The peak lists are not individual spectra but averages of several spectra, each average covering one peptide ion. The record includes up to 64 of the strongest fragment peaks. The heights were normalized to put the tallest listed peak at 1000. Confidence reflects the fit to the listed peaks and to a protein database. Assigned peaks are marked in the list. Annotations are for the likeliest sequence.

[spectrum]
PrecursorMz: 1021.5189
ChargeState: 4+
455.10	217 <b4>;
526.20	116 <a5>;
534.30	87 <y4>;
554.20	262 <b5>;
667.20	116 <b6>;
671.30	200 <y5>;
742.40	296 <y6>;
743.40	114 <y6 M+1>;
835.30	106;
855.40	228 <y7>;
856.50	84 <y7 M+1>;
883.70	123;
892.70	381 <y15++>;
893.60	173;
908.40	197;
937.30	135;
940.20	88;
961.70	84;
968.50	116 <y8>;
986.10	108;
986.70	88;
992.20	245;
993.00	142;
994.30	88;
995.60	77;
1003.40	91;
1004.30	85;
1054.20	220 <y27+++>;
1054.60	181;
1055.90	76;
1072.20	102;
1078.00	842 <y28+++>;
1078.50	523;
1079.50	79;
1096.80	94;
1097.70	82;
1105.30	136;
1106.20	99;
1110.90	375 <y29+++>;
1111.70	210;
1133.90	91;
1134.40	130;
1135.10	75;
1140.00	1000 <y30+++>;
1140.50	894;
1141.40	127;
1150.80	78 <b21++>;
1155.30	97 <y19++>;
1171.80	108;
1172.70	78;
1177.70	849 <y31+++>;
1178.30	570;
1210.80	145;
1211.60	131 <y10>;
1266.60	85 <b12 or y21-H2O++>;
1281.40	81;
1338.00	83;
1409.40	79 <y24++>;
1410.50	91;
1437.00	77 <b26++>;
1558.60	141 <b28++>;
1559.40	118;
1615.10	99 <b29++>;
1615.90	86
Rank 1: Q[Gln->pyro-Glu]IDDVLSVASVRPAVLQVEC[Carbamidomethyl]HPYLAQNELIAHC[Carbamidomethyl]QAR
Confidence in the match: very high, 99%
PTMs: cyclisation to pyroglutamate on Q1, carbamidomethylation on C20 and carbamidomethylation on C33 | Calculated monoisotopic mass: 4082.0466 Da | Intensity explained: 51% | Backbone bonds with an ion: 15 of 35 | Source protein: Aldo-keto reductase family 1 member A1 (Akr1a1, P51635) | Location: 168-203

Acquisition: Sample origin: Rattus norvegicus. Fragmentation method: CID. Fragment masses are of low resolution, good to about 0.5 m/z.